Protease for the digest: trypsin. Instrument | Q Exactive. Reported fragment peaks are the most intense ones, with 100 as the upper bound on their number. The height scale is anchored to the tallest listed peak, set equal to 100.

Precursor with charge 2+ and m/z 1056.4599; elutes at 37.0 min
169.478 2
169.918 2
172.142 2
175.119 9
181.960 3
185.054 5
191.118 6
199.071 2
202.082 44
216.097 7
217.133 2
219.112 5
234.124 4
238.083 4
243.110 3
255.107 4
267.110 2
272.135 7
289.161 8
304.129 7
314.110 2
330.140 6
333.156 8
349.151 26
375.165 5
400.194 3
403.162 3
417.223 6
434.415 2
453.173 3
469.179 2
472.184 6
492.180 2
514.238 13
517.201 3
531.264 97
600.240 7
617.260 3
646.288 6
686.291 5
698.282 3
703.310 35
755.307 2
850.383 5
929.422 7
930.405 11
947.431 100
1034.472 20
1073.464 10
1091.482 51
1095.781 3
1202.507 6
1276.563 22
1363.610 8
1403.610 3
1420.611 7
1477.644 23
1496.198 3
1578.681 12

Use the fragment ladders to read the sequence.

The neutral mass calculated from the precursor m/z 1056.4599 and charge 2+ is 2110.905 Da.

Take water plus a proton (19.018) as the start and read the y series from the C-terminus:
y1 175.119: +156.101 = R
y2 289.161: +114.042 = N
y3 417.223: +128.062 = Q
y4 531.264: +114.041 = N
y5 646.288: +115.024 = D
y6 703.310: +57.022 = G
y7 850.383: +147.073 = F
y8 947.431: +97.048 = P
y9 1034.472: +87.041 = S
y10 1091.482: +57.010 = G
y12 1276.563: +185.081 = a gap (could be A + N, or G + Q, in either order)
y13 1363.610: +87.047 = S
y(n) 1477.644: +114.034 = a mass that would fit N, or G + G
y(n) 1578.681: +101.037 = T
Step from the final y ion to the whole peptide (MH+): 533.23 = residues not identified by this step

Starting from a proton (1.007), the b series reads from the N-terminus:
b2 202.082: +201.075 = a gap (could be N + S, in either order)
b3 349.151: +147.069 = F

From b 349.151, y 1578.681 and the neutral mass: 185.09 = a gap (could be A + N, or G + Q, in either order)

Reading, N- to C-terminus: [201.075 Da]F[185.09 Da]T[114.034 Da]S[185.081 Da]GSPFGDNQNR (unresolved stretches are given as masses).

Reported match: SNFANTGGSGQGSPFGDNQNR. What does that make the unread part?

SN weighs 201.075, for the gap of 201.075.
AN weighs 185.080, for the gap of 185.09.
GG weighs 114.043, for the gap of 114.034.
GQ weighs 185.080, for the gap of 185.081.
Whole peptide: calculated 2110.905 Da, measured 2110.905.

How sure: 99%
Fragment annotation: y1 175.12; y2 289.16; y3 417.22; y4 531.26; y5 646.29; y6 703.31; y7 850.38; y8 947.43; y9 1034.47; y10 1091.48; y12 1276.56; y13 1363.61; y14 1420.61; y15 1477.64; y16 1578.68; b2 202.08; b3 349.15; y2-NH3 272.14; y3-NH3 400.19; y4-NH3 514.24; y6-NH3 686.29; y8-H2O 929.42; y8-NH3 930.41; y10-H2O 1073.46; y11-NH3 1202.51; y14-NH3 1403.61; b2-NH3 185.05; b4-NH3 403.16; b5-NH3 517.20; b6-H2O 617.26; FA-CO internal 191.12; NT internal 216.10; FA internal 219.11; NQ internal 243.11; NTGG internal 330.14; NFA internal 333.16